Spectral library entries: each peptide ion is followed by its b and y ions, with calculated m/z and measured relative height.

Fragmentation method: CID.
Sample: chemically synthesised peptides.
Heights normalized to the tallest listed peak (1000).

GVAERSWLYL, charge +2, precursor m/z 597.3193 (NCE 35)
(228.1343;20) <b3>
(295.1652;400) <y2>
(357.1768;20) <b4>
(408.2493;80) <y3>
(450.2403;70) <b8(2+)>
(483.7558;90) <y7(2+)>
(513.2780;70) <b5>
(519.2744;80) <y8(2+)>
(531.7720;1000) <b9(2+)>
(568.8086;210) <y9(2+)>
(681.3607;30) <y5>
(786.3893;120) <b7>
(837.4617;20) <y6>
(899.4734;690) <b8>
(966.5043;10) <y7>
(1037.5415;30) <y8>
(1062.5367;70) <b9>

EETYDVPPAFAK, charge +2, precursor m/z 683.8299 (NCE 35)
(218.1499;10) <y2>
(259.0925;10) <b2>
(360.1401;10) <b3>
(365.2183;30) <y3>
(523.2035;20) <b4>
(533.3082;30) <y5>
(554.7873;20) <y10(2+)>
(630.3610;1000) <y6>
(638.2304;50) <b5>
(729.4294;130) <y7>
(737.2988;140) <b6>
(844.4564;160) <y8>
(1002.4415;20) <b9>
(1007.5197;50) <y9>
(1108.5674;50) <y10>
(1149.5099;20) <b10>
(1220.5470;10) <b11>

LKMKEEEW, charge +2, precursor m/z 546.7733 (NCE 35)
(205.0972;210) <y1>
(242.1863;180) <b2>
(315.6858;40) <b5(2+)>
(334.1397;30) <y2>
(373.2268;90) <b3>
(380.2071;20) <b6(2+)>
(426.1838;10) <y6(2+)>
(444.7284;150) <b7(2+)>
(463.1823;20) <y3>
(490.2313;390) <y7(2+)>
(501.3217;70) <b4>
(592.2249;30) <y4>
(630.3643;50) <b5>
(720.3199;160) <y5>
(759.4069;130) <b6>
(851.3604;1000) <y6>
(888.4495;590) <b7>
(979.4553;30) <y7>

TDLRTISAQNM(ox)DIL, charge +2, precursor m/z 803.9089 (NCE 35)
(360.2129;10) <y3>
(486.2671;90) <b4>
(507.2483;20) <y4>
(587.3148;40) <b5>
(621.2913;140) <y5>
(624.3061;50) <b11(2+)>
(681.8195;610) <b12(2+)>
(695.8716;130) <y12(2+)>
(700.3988;540) <b6>
(738.3616;1000) <b13(2+)>
(749.3498;200) <y6>
(787.4308;220) <b7>
(820.3869;80) <y7>
(858.4680;330) <b8>
(907.4189;300) <y8>
(986.5266;380) <b9>
(1020.5031;30) <y9>
(1100.5695;90) <b10>
(1121.5507;60) <y10>
(1247.6049;60) <b11>
(1277.6519;20) <y11>
(1362.6318;50) <b12>

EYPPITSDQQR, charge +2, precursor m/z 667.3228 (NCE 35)
(521.2698;1000) <y9(2+)>
(546.2631;20) <y4>
(633.2951;40) <y5>
(734.3428;110) <y6>
(944.4796;40) <y8>
(1041.5323;30) <y9>

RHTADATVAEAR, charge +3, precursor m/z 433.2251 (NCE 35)
(175.1190;20) <y1>
(198.1111;20) <b3(2+)>
(223.6215;20) <y4(2+)>
(233.6297;90) <b4(2+)>
(246.1561;190) <y2>
(273.1557;120) <y5(2+)>
(291.1432;160) <b5(2+)>
(294.1673;20) <b2>
(323.6796;80) <y6(2+)>
(326.6617;160) <b6(2+)>
(359.1981;60) <y7(2+)>
(375.1987;230) <y3>
(377.1855;360) <b7(2+)>
(395.2150;60) <b3>
(416.7116;30) <y8(2+)>
(446.2358;1000) <y4>
(462.2383;160) <b9(2+)>
(466.2521;40) <b4>
(502.7540;20) <y10(2+)>
(526.7596;160) <b10(2+)>
(545.3042;360) <y5>
(562.2782;20) <b11(2+)>
(581.2791;50) <b5>
(646.3519;90) <y6>
(652.3162;110) <b6>
(717.3890;30) <y7>
(753.3638;130) <b7>
(832.4159;30) <y8>
(852.4323;20) <b8>

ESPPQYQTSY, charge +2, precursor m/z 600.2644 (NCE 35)
(182.0812;220) <y1>
(217.0819;50) <b2>
(269.1132;260) <y2>
(314.1347;20) <b3>
(370.1609;580) <y3>
(411.1874;30) <b4>
(498.2195;790) <y4>
(539.2460;510) <b5>
(661.2828;690) <y5>
(702.3093;860) <b6>
(789.3414;40) <y6>
(830.3679;1000) <b7>
(886.3941;20) <y7>
(931.4156;300) <b8>
(983.4469;50) <y8>
(1018.4476;460) <b9>
(1070.4789;20) <y9>

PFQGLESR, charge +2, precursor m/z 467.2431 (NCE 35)
(175.1190;20) <y1>
(245.1284;350) <b2>
(262.1510;280) <y2>
(345.1825;60) <y6(2+)>
(373.1870;380) <b3>
(391.1936;110) <y3>
(418.7167;70) <y7(2+)>
(430.2085;40) <b4>
(504.2776;60) <y4>
(543.2925;50) <b5>
(561.2991;700) <y5>
(672.3351;300) <b6>
(689.3577;1000) <y6>
(836.4261;200) <y7>

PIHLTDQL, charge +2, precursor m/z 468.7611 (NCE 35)
(211.1441;30) <b2>
(260.1605;100) <y2>
(281.6710;20) <b5(2+)>
(339.1845;330) <b6(2+)>
(348.2030;200) <b3>
(363.6927;10) <y6(2+)>
(375.1874;130) <y3>
(403.2138;1000) <b7(2+)>
(420.2347;10) <y7(2+)>
(461.2871;230) <b4>
(476.2351;30) <y4>
(562.3348;190) <b5>
(589.3192;70) <y5>
(677.3617;380) <b6>
(726.3781;20) <y6>
(805.4203;440) <b7>

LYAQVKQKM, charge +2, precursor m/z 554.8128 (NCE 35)
(267.6570;48) <y4(2+)>
(277.1547;428) <b2>
(278.1533;190) <y2>
(348.1918;190) <b3>
(406.2119;143) <y3>
(416.7391;667) <y7(2+)>
(476.2504;143) <b4>
(480.2873;1000) <b8(2+)>
(498.2708;571) <y8(2+)>
(534.3068;524) <y4>
(575.3188;143) <b5>
(633.3752;286) <y5>
(703.4138;48) <b6>
(761.4338;143) <y6>
(831.4723;286) <b7>
(832.4709;810) <y7>
(959.5673;143) <b8>

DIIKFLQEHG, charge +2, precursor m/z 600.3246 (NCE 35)
(213.0982;100) <y2>
(229.1183;180) <b2>
(342.2024;150) <b3>
(429.7578;240) <b7(2+)>
(470.2973;150) <b4>
(486.2691;610) <y8(2+)>
(494.2791;10) <b8(2+)>
(542.8111;250) <y9(2+)>
(562.8086;740) <b9(2+)>
(583.2834;280) <y5>
(617.3657;120) <b5>
(730.4498;1000) <b6>
(858.5084;610) <b7>
(971.5309;190) <y8>
(987.5510;180) <b8>